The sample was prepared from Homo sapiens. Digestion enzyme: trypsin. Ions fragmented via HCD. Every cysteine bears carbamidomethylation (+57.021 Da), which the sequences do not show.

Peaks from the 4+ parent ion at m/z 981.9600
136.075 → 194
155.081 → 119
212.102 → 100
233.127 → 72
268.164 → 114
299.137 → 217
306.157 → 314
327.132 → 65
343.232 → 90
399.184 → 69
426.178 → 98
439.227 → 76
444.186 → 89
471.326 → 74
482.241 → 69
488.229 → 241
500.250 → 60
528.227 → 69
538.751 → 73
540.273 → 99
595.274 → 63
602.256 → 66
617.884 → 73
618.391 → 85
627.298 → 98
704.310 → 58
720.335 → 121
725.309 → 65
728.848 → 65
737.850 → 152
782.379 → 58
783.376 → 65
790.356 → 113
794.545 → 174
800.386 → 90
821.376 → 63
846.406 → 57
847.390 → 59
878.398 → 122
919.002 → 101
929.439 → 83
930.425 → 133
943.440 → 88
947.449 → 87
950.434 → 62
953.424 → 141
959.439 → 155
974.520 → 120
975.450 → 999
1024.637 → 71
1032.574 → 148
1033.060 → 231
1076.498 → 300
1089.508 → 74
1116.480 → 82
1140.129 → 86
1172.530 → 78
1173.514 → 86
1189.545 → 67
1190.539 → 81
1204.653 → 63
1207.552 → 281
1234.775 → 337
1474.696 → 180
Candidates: {"QTQFGGLNTPYPGGLNTPYPGGMTPGLMTPGTGELDMR at M+1": "low", "QTQFGGLNTPYPGGLN[+0.9840]TPYPGGMTPGLMTPGTGELDMR": "very low"}
Source protein: Pre-mRNA-processing factor 6 (PRPF6, O94906)
Residues: 204-241
Organism: Homo sapiens
Assignments (best match): y9 (975.450) | y2 (306.157) | y10 (1076.498) | y9²⁺ (488.229) | imm(Y) (136.075) | y14 (1474.696) | y19²⁺ (959.439) | y14²⁺ (737.850) | b9-NH3 (930.425) | y8 (878.398) | y6 (720.335) | internal PG (155.081) | internal PGL (268.164) | b2-H2O (212.102) | internal PGGLNT (540.273) | internal PGGMT (444.186) | b9 (947.449) | b9-H2O (929.439) | b11-NH3 (1190.539) | internal PGGLN (439.227) | y21²⁺ (1089.508) | y10²⁺ (538.751) | b11-H2O (1189.545) | b6-NH3 (602.256) | y14-H2O²⁺ (728.848) | y7 (821.376) | y11-H2O²⁺ (595.274) | y19-H2O²⁺ (950.434) | internal PGLMT (500.250) | b8 (846.406)